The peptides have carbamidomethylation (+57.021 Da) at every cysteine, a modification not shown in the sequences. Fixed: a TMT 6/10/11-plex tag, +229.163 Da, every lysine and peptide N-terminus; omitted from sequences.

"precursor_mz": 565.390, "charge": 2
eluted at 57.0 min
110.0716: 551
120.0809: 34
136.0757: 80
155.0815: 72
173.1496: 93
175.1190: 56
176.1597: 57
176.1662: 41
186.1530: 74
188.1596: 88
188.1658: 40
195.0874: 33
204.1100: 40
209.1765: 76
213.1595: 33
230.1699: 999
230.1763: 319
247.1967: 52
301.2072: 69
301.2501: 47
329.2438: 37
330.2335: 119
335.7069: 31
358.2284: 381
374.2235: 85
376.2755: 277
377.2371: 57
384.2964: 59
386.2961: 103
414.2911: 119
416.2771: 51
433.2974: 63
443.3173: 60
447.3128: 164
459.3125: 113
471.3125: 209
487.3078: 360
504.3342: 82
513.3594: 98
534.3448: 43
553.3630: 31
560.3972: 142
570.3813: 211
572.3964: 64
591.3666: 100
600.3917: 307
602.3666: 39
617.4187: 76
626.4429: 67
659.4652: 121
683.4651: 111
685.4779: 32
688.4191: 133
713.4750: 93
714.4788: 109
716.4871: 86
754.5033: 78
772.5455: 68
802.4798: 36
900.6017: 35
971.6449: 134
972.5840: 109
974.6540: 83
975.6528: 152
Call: AGILIGK 75%; or AGLLLGK 5%; or AGLIIGK 5%
Leucine and isoleucine cannot be told apart here.
Neutral mass: 1128.765 Da
Explained peaks for the first candidate: tag ion = 230.1699 | b_1 = 301.2072 | y_4²⁺ = 330.2335 | b_2 = 358.2284 | y_1 = 376.2755 | y_2 = 433.2974 | a_3 = 443.3173 | b_3 = 471.3125 | y_4 = 659.4652 | b_6 = 754.5033 | y_5 = 772.5455

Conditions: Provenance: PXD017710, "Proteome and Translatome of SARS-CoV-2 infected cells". The sample is from Homo sapiens. Sample conditions: run type: fraction series; material: cells; fraction: 7. The digesting enzyme was trypsin. Measured on Q Exactive HF (HCD).